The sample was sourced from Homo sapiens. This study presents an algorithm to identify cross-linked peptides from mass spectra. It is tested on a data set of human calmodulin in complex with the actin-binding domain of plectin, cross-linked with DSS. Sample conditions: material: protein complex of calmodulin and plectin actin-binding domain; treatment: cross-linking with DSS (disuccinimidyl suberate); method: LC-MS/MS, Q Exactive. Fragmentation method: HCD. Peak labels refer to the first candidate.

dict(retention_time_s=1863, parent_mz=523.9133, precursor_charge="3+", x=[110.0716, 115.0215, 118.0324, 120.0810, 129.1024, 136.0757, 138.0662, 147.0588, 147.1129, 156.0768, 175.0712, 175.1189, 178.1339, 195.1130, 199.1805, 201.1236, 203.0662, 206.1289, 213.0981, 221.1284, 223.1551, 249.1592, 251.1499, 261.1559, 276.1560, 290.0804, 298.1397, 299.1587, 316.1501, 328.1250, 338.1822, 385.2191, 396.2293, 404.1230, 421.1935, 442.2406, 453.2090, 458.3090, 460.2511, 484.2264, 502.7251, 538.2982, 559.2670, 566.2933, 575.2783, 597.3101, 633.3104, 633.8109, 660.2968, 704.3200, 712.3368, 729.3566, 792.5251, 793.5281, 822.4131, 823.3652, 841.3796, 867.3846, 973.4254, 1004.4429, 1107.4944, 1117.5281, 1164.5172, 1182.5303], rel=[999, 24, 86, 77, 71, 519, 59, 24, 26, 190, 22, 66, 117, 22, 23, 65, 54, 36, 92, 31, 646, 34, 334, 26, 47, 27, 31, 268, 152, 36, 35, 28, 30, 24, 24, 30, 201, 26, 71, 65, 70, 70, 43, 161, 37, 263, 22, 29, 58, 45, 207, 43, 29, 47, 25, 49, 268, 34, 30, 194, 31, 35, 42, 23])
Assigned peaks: 156.0768 (y1); 213.0981 (y2); 328.1250 (y3); 484.2264 (y4); 597.3101 (y5); 299.1587 (y5++); 712.3368 (y6); 841.3796 (y7); 421.1935 (y7++); 1004.4429 (y8); 502.7251 (y8++); 1117.5281 (y9); 559.2670 (y9++); 660.2968 (y11++); 251.1499 (b2); 338.1822 (b3); 453.2090 (b4); 566.2933 (b5); 729.3566 (b6); 973.4254 (b8); 138.0662 (y1-H2O); 823.3652 (y7-H2O); 223.1551 (a2); 538.2982 (a5); 175.0712 (internal SD-CO); 201.1236 (internal IS); 203.0662 (internal SD); 298.1397 (internal ISD-H2O); 316.1501 (internal ISD); 385.2191 (internal DLR); 442.2406 (internal LRDG); 110.0716 (immonium H); 136.0757 (immonium Y)
Proposed sequence: HISDLYEDLRDGH (0.99)
Calculated mass: 1568.7219 Da
Explained intensity: 81%
Backbone bonds with an ion: 11 of 12
From protein: Plectin (PLEC, Q15149)
Residues: 199-211